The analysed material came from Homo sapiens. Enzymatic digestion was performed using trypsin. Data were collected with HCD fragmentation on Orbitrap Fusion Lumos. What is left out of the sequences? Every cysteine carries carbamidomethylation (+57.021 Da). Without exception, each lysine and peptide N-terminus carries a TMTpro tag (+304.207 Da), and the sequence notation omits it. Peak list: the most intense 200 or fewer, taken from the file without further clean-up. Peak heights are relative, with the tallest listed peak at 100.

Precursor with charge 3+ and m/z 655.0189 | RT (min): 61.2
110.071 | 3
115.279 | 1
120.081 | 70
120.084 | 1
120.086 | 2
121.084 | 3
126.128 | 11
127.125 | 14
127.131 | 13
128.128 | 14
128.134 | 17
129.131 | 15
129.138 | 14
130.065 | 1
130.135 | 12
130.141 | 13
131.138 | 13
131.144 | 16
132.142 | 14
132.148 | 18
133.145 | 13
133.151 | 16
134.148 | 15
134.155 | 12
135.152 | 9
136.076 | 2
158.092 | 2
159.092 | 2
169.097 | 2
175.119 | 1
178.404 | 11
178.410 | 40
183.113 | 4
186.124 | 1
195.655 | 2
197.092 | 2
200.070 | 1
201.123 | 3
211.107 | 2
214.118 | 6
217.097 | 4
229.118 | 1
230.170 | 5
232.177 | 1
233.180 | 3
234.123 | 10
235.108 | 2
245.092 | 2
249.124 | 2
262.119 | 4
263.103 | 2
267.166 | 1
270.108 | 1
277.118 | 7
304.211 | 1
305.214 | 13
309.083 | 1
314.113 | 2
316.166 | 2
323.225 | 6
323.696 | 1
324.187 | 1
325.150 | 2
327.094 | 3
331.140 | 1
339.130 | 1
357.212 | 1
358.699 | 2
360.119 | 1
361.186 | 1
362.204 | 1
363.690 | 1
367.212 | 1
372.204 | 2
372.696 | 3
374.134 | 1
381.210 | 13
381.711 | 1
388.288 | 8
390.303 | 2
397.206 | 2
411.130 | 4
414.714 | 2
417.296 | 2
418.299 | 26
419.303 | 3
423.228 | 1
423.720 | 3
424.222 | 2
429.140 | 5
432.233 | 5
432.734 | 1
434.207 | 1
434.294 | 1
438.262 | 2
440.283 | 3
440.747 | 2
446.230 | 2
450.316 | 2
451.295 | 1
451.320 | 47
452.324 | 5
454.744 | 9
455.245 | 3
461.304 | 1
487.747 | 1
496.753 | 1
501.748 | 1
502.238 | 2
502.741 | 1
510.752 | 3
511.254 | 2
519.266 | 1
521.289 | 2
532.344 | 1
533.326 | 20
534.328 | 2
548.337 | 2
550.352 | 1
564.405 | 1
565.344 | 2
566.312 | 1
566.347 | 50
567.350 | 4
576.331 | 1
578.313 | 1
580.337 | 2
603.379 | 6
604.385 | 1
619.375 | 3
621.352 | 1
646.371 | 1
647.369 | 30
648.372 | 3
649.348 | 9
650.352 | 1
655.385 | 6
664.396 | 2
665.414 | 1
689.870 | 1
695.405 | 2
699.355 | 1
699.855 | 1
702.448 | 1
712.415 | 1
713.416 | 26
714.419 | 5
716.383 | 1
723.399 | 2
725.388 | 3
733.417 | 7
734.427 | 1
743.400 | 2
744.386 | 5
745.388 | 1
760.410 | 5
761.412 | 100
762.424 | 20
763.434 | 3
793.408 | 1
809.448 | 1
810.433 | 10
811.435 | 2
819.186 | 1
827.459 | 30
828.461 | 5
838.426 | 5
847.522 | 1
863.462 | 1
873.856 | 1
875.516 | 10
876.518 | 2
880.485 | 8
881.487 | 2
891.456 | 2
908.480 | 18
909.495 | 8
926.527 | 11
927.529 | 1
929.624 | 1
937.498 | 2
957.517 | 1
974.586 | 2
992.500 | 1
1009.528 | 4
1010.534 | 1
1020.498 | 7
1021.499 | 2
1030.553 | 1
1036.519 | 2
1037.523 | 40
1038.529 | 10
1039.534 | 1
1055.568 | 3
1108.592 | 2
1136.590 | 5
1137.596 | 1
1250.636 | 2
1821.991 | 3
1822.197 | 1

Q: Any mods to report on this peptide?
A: No, nothing to report.

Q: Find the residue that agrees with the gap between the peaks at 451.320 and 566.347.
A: A residue mass of 115.027, that of aspartate (D), matches the observed gap of 115.027.

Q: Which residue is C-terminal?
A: Lysine (K).

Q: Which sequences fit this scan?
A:
  LDNNFEVNFDK (confidence 0.99)

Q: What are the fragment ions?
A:
b4 761.412
imm F 120.081
y2 566.347
y1 451.320
b6 1037.523
b3 647.369
y4 827.459
b1 418.299
y3 713.416
b2 533.326
b5 908.480
reporter 132.148
reporter 128.134
reporter 131.144
reporter 133.151
reporter 134.148
reporter 129.131
reporter 128.128
reporter 127.125
reporter 132.142
reporter 129.138
reporter 130.141
tag ion 305.214
reporter 133.145
reporter 131.138
reporter 127.131
reporter 134.155
reporter 130.135
reporter 126.128
y5 926.527
y4-NH3 810.433
b6 iso1 1038.529
int NF-CO 234.123
reporter 135.152
p-NH3³⁺ 649.348
a5 880.485
y5-NH3 909.495
int FE 277.118
a4 733.417
b6-NH3 1020.498
int VN 214.118
y4 iso1 828.461
b4-NH3 744.386
b7 1136.590
y1 iso1 452.324
y3 iso1 714.419
a6 1009.528
int NF 262.119
y2 iso1 567.350
imm F iso1 121.084
b3 iso1 648.372
int EV-CO 201.123
y6 1055.568
b1 iso1 419.303
a3 619.375
a5 iso1 881.487
a1 390.303
b8 1250.636
int FE-CO 249.124
y2-H2O 548.337
y4-NH3 iso1 811.435
b2 iso1 534.328
b5-NH3 891.456
b4-H2O 743.400
y3-H2O 695.405
int FD-CO 235.108
int EV-H2O 211.107
int FD 263.103
b6-NH3 iso1 1021.499
a7 1108.592
b7 iso1 1137.596
a4 iso1 734.427
y4-H2O 809.448
int VN-CO 186.124
a6 iso1 1010.534
int VNF 361.186
y5 iso1 927.529
y3²⁺ 357.212
y1-NH3 434.294
b6 iso2 1039.534
int EV 229.118
b4-NH3 iso1 745.388

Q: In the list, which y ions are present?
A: y1, y2, y3, y4, y5 and y6.

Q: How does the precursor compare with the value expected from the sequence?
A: Calculated m/z 655.0187 implies an error of +0.2 ppm.

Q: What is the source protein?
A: Intermembrane lipid transfer protein VPS13C (VPS13C, Q709C8), residues 3156 to 3166.

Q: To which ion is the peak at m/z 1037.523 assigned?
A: You are looking at b6 at m/z 1037.523, which corresponds to the first 6 residues (LDNNFE), charge 1+.